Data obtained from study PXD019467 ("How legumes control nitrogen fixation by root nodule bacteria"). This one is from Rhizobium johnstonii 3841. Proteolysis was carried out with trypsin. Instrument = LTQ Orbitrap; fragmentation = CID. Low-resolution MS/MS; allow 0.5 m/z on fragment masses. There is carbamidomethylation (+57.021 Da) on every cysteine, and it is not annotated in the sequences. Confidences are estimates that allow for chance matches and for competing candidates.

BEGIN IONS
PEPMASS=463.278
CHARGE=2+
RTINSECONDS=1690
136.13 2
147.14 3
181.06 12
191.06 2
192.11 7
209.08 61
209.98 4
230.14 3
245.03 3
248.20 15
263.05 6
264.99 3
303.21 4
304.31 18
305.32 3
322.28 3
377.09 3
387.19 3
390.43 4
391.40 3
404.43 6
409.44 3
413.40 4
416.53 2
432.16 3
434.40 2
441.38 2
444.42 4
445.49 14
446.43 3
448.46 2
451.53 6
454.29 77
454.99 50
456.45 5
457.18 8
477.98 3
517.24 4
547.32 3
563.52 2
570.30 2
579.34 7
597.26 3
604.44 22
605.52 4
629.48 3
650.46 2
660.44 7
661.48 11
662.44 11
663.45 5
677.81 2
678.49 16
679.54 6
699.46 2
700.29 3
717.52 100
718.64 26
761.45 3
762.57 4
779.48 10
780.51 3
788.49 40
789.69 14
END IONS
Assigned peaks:
y1 147.14
y2 248.20
y6 604.44
y7 717.52
y8 788.49
b2 209.08
b3 322.28
b6 579.34
b7 678.49
b8 779.48
y7-H2O 699.46
b2-H2O 191.06
b3-H2O 304.31
b7-H2O 660.44
b8-H2O 761.45
a2 181.06
a7 650.46
precursor-H2O++ 454.29
y6 13C 605.52
b7 13C 679.54
y7 13C 718.64
b8 13C 780.51
Peptide matches:
* HALSLGVTK, 99%
Modifications: none
Elemental formula: C41H72N12O12
Share of listed intensity explained: 65%
Source protein: Dihydrodipicolinate synthase (pRL90100, Q1M8Q7)
Residues: 95-103
Observed mass: 924.541 Da